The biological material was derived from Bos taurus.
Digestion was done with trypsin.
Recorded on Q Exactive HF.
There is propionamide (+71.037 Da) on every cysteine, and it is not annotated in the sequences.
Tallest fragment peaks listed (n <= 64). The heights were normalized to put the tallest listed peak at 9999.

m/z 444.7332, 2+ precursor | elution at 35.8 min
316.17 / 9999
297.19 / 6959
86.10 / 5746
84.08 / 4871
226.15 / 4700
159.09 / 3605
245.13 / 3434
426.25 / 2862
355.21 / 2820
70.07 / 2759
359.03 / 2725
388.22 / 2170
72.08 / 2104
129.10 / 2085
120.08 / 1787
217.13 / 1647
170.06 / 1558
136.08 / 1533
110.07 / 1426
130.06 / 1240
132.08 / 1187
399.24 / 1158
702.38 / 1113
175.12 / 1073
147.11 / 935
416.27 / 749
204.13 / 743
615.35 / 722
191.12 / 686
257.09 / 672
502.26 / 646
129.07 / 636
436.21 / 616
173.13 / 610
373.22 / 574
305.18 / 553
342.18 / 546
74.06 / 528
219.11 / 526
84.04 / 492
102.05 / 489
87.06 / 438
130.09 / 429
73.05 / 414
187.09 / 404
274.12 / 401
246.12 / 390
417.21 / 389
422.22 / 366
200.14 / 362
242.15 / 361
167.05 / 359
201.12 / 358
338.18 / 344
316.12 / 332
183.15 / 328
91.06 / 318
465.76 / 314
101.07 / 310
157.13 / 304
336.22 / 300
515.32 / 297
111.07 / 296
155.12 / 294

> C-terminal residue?
It is lysine (K).

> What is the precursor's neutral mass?
887.452 Da [(m/z − 1.00728) × 2].

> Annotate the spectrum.
y(1) at 147.11, y(2) at 204.13, y(4) at 388.22, y(5) at 502.26, y(6) at 615.35, y(7) at 702.38, b(2) at 274.12, y(1)-18 at 129.10, y(1)-17 at 130.09, a(2) at 246.12, prec-17^2+ at 436.21, Imm-P at 70.07, Imm-K-17 at 84.08, Imm-L/I at 86.10, Imm-N at 87.06, Imm-W at 159.09

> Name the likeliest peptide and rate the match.
WSLNPSGK
Probability: 99%

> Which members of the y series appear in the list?
y1, y2, y4, y5, y6 and y7.

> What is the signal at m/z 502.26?
Identity of m/z 502.26: y(5) - the last 5 residues (NPSGK), charge 1+.